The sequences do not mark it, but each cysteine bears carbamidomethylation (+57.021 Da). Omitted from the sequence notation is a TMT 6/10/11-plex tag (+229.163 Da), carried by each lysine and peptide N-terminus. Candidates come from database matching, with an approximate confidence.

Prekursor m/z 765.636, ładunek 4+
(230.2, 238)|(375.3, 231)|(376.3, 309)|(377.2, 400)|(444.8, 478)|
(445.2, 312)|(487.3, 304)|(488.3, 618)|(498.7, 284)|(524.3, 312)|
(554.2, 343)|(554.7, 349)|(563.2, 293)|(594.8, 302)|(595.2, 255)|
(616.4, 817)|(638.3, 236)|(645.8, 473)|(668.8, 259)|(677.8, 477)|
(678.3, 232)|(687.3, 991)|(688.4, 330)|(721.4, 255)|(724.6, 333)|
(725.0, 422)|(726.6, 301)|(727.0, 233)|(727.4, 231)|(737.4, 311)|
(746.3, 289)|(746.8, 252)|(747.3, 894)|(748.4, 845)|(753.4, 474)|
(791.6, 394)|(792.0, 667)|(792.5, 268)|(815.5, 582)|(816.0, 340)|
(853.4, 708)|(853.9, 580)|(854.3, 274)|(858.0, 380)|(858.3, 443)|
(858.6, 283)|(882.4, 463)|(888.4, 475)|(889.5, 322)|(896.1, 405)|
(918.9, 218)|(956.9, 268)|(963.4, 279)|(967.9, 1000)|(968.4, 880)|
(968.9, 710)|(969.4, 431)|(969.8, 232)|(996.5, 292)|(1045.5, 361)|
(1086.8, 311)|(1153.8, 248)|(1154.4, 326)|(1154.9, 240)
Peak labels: 375.3 -> y3 +SLR, 488.3 -> y4 +L, 616.4 -> y5 +Q, 753.4 -> y6 +H, 882.4 -> y7 +E, 996.5 -> y8 +N, 498.7 -> y8++, 563.2 -> y9++ +E, 677.8 -> y11++ +ND, 963.4 -> y14++ +KVD, 687.3 -> b4, 746.3 -> b8++, 853.4 -> b10++ +VD, 967.9 -> b12++ +ND, 1154.4 -> b15++ +ENE, 668.8 -> y11-H2O++, 727.0 -> b14+++ or y12-NH3++, 688.4 -> b4 isotope
Best hit: ADRDYHFKVDNDENEHQLSLR
ID confidence: 0.99
Alternatives: none close
Modified residues: only the fixed ones
Chemical formula: C126[13C]8H205N37[15N]2O43
Monoisotopic mass: 3058.5263 Da
Explained intensity: 32%
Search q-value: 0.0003
Neutral mass: 3058.515 Da
Residues whose order the peaks leave open: A1-D4, Y5-F7, V9-D10, N11-D12, S19-R21

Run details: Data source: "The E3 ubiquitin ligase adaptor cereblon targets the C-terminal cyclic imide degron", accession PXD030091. The study covers Homo sapiens and Bos taurus. Experimental condition: strain: HEK293T; material: cultured cells; extract: tryptic peptides, high-pH reversed-phase fraction; fraction: 8. Digestion of the proteins employed trypsin. Spectra were recorded on Orbitrap Fusion Lumos using CID fragmentation. Fragment masses are of low resolution, good to about 0.5 m/z.